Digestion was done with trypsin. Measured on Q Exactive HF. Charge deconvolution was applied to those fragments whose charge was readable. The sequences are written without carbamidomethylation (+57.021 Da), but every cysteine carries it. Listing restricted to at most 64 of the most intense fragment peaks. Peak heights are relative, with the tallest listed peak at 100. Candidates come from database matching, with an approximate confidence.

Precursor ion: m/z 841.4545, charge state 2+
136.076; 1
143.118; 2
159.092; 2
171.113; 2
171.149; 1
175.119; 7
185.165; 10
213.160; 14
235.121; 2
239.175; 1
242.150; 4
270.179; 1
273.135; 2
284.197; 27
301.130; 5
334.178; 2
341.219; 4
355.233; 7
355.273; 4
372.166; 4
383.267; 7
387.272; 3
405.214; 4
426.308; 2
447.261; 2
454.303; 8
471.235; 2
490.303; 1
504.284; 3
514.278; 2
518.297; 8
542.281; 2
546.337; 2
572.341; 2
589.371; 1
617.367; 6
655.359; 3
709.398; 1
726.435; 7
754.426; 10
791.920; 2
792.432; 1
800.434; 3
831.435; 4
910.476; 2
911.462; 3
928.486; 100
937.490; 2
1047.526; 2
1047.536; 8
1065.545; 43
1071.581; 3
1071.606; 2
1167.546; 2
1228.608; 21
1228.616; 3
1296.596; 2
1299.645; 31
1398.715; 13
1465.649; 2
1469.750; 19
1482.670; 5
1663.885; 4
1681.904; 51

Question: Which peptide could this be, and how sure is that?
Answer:
* VIAVAYHPSNNELVR (confidence 99%)

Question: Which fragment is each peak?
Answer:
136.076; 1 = imm. Y
143.118; 2 = internal AV-CO
159.092; 2 = none
171.113; 2 = internal AV
171.149; 1 = none
175.119; 7 = y(1)
185.165; 10 = a(2)
213.160; 14 = b(2)
235.121; 2 = internal HP
239.175; 1 = none
242.150; 4 = internal AVA
270.179; 1 = none
273.135; 2 = internal YH-CO
284.197; 27 = b(3)
301.130; 5 = internal YH
334.178; 2 = internal VAY
341.219; 4 = none
355.233; 7 = internal IAVA
355.273; 4 = a(4)
372.166; 4 = internal AYH
383.267; 7 = b(4)
387.272; 3 = y(3)
405.214; 4 = internal AVAY
426.308; 2 = a(5)
447.261; 2 = none
454.303; 8 = b(5)
471.235; 2 = internal VAYH
490.303; 1 = none
504.284; 3 = none
514.278; 2 = none
518.297; 8 = none
542.281; 2 = none
546.337; 2 = none
572.341; 2 = none
589.371; 1 = a(6)
617.367; 6 = b(6)
655.359; 3 = none
709.398; 1 = none
726.435; 7 = a(7)
754.426; 10 = b(7)
791.920; 2 = y(14)^2
792.432; 1 = none
800.434; 3 = none
831.435; 4 = y(7)
910.476; 2 = y(8)-H2O
911.462; 3 = y(8)-NH3
928.486; 100 = y(8)
937.490; 2 = none
1047.526; 2 = none
1047.536; 8 = y(9)-H2O
1065.545; 43 = y(9)
1071.581; 3 = none
1071.606; 2 = none
1167.546; 2 = none
1228.608; 21 = y(10)
1228.616; 3 = none
1296.596; 2 = none
1299.645; 31 = y(11)
1398.715; 13 = y(12)
1465.649; 2 = none
1469.750; 19 = y(13)
1482.670; 5 = none
1663.885; 4 = none
1681.904; 51 = precursor

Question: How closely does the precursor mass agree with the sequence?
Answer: Referenced to the computed m/z of 841.4547, the error is -0.2 ppm.

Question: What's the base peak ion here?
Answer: The peak at m/z 928.486 comes from y(8), that is, the last 8 residues (PSNNELVR), charge 1+.

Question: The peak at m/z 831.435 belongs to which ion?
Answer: m/z 831.435, ion y(7), the last 7 residues (SNNELVR), charge 1+.